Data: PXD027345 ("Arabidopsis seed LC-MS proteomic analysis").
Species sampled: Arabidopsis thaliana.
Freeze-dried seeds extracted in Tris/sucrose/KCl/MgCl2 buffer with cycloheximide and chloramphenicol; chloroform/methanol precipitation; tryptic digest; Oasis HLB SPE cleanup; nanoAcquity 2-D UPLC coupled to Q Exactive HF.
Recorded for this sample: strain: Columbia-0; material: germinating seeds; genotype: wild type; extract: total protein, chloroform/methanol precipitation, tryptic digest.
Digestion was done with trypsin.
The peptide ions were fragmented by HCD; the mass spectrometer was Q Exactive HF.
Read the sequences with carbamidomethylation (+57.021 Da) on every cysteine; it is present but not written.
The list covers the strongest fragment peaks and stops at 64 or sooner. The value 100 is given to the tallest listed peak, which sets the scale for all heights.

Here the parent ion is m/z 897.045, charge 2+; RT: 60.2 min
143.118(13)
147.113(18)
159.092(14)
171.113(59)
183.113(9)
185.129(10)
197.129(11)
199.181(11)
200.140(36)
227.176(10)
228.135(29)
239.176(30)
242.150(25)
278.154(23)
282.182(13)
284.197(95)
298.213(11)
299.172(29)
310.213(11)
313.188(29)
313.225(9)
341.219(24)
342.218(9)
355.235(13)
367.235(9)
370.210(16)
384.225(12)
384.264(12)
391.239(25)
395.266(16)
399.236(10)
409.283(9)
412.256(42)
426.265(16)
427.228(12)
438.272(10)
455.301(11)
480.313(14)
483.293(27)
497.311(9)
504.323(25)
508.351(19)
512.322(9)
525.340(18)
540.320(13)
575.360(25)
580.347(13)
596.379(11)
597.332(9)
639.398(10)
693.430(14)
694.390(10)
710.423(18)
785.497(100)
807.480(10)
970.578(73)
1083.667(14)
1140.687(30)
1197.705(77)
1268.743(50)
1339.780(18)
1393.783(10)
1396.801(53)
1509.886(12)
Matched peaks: 147.113 y1 +K, 278.154 y2 +M, 391.239 y3 +L, 504.323 y4 +L, 575.360 y5 +A, 785.497 y7 +PL, 970.578 y9 +GQ, 1083.667 y10 +I, 1140.687 y11 +G, 1197.705 y12 +G, 1268.743 y13 +A, 1339.780 y14 +A, 1396.801 y15 +G, 1509.886 y16 +L, 171.113 b2 +VA, 284.197 b3 +I, 525.340 b6 +LGA, 596.379 b7 +A, 710.423 b9 +GG, 143.118 a2, 185.129 AI internal, 199.181 IL-CO internal, 227.176 IL internal, 228.135 GGI internal, 242.150 LGA internal, 282.182 PLA internal, 298.213 AIL internal, 299.172 IGQ internal, 313.188 LGAA internal, 355.235 AILG internal, 395.266 PLAL internal, 508.351 PLALL internal
First choice: VAILGAAGGIGQPLALLMK
Assignment confidence: confident
Other contenders: n/a
Modifications: none; Calculated monoisotopic mass: 1792.0645 Da; Residues whose order the peaks leave open: V1-A2, G11-Q12, P13-L14